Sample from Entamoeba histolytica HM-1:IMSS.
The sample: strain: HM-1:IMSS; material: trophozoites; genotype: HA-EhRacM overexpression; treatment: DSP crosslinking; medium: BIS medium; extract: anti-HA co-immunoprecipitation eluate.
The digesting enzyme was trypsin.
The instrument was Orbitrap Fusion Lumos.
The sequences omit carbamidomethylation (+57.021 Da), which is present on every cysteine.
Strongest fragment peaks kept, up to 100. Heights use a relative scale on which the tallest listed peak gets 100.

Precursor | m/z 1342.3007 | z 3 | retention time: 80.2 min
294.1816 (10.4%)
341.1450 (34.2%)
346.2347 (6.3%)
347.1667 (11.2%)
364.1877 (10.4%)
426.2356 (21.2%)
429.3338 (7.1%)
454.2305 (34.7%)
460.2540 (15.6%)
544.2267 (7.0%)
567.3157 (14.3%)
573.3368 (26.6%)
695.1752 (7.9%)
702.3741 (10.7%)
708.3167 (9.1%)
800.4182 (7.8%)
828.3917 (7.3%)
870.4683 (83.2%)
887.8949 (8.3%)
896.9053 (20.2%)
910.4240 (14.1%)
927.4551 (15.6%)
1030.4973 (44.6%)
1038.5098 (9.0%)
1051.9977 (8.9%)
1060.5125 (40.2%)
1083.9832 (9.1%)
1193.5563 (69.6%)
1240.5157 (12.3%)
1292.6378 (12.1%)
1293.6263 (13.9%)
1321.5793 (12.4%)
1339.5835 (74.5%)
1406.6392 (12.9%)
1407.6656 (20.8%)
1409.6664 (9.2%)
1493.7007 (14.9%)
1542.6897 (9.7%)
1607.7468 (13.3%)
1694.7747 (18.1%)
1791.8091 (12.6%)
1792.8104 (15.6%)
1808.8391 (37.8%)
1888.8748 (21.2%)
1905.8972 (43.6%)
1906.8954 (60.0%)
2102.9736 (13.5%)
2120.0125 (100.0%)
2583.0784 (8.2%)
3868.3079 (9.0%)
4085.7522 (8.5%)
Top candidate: SYLSQEEDCKVPENLIPTINSNSNVYCPAELLDGR
Certainty: 99%
Competing matches: n/a
Precursor error: -0.7 ppm
Intensity explained: 85%
Cleavages seen: 18 of 34
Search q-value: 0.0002
Source protein: Rap-GAP domain-containing protein (EHI_138990, B1N3Q0)
Location: 159-193
Residues whose order the peaks leave open: S1-L3, S4-E6, E7-K10, P12-L15, P17-I19, S23-N24, P28-A29, D33-R35
Peak identities:
ion	m/z
internal PEN	341.1450
y(3)	347.1667
b(3)	364.1877
internal PTIN	426.2356
internal PENL	454.2305
y(4)	460.2540
internal PENLI	567.3157
y(5)	573.3368
y(6)	702.3741
b(6)	708.3167
y(8)	870.4683
b(15)-H2O++	887.8949
b(15)++	896.9053
y(9)	1030.4973
y(19)-NH3++	1051.9977
y(19)++	1060.5125
y(10)	1193.5563
b(10)	1240.5157
y(11)	1292.6378
b(11)-H2O	1321.5793
b(11)	1339.5835
b(25)-H2O++	1407.6656
y(13)	1493.7007
y(14)	1607.7468
y(15)	1694.7747
y(16)-NH3	1791.8091
b(15)	1792.8104
y(16)	1808.8391
b(16)-NH3	1888.8748
b(16)	1905.8972
b(16) isotope	1906.8954
y(19)-NH3	2102.9736
y(19)	2120.0125